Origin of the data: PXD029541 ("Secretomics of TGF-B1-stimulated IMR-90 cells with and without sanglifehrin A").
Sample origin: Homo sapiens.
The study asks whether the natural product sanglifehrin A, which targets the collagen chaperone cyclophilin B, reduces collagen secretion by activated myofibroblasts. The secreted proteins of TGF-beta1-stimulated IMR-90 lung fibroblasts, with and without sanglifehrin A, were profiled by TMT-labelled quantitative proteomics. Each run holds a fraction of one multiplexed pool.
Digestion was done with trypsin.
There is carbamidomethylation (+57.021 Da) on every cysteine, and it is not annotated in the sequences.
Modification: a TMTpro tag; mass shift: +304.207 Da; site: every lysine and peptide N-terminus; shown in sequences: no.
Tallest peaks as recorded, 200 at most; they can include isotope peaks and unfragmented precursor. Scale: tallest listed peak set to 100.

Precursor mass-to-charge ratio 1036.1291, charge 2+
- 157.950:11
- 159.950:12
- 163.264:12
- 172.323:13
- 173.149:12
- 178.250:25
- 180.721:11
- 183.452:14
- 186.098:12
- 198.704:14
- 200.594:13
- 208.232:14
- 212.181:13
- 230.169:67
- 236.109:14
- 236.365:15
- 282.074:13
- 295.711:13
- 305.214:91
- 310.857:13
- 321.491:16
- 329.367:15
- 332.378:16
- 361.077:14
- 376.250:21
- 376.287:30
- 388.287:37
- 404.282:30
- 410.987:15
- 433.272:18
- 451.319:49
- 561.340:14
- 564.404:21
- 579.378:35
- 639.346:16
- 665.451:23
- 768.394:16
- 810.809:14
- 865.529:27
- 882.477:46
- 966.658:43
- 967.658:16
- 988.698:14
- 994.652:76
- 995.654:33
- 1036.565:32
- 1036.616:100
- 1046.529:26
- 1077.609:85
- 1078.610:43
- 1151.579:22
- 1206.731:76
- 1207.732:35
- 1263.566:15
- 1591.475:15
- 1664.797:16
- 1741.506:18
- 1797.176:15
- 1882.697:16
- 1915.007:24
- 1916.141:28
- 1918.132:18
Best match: VTGKPDAETLK
Estimated probability: 99%
Calculated mass: 2070.2506 Da | Error: -3.4 ppm | Cleavages seen: 6 of 10 | From protein: Interstitial collagenase (MMP1, P03956) | Protein's organism: Homo sapiens | Observed mass: 2070.244 Da | Order not fixed by the main ion series: T2-K4, P5-D6, A7-E8
Fragment matches: tag ion 305.214 | y7 1077.609 | b6 1206.731 | b4 994.652 | y1 451.319 | y7 isotope 1078.610 | a4 966.658 | b6 isotope 1207.732 | b4 isotope 995.654 | a1 376.287 | b1 404.282 | y5 865.529 | y3 665.451 | y2 564.404 | y5++ 433.272 | a4 isotope 967.658